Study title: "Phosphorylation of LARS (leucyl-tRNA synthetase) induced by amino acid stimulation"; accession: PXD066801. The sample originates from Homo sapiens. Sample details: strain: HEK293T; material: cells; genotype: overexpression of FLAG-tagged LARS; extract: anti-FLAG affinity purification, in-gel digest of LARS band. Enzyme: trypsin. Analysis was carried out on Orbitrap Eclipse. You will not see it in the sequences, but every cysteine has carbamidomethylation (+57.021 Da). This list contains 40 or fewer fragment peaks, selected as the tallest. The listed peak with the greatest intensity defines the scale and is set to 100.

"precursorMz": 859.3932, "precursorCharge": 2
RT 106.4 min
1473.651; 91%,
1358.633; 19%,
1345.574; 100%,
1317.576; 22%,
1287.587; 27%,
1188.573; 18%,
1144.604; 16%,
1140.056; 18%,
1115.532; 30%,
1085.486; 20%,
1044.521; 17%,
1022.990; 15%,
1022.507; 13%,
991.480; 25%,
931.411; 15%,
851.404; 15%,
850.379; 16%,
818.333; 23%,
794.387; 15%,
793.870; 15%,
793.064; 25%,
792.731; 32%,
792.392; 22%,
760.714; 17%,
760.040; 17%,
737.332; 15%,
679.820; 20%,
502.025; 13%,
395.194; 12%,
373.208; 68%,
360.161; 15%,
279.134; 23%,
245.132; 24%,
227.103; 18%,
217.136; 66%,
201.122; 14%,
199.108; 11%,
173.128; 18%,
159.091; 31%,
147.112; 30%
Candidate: MIDAGDALIYMEPEK + a sodium ion in place of a proton (+21.982 Da) (site open), high
Protein's organism: Homo sapiens
Identified fragments: y_1 147.112, y_3 373.208, y_6 818.333, y_7 931.411, y_8 1044.521, y_9 1115.532, y_11 1287.587, y_12 1358.633, y_12^2 679.820, y_13 1473.651, y_13^2 737.332, y_14^2 793.870, b_2 245.132, b_3 360.161, b_12 1345.574, a_2 217.136, a_12 1317.576, p-H2O^2 850.379, int PE-CO 199.108, int PE 227.103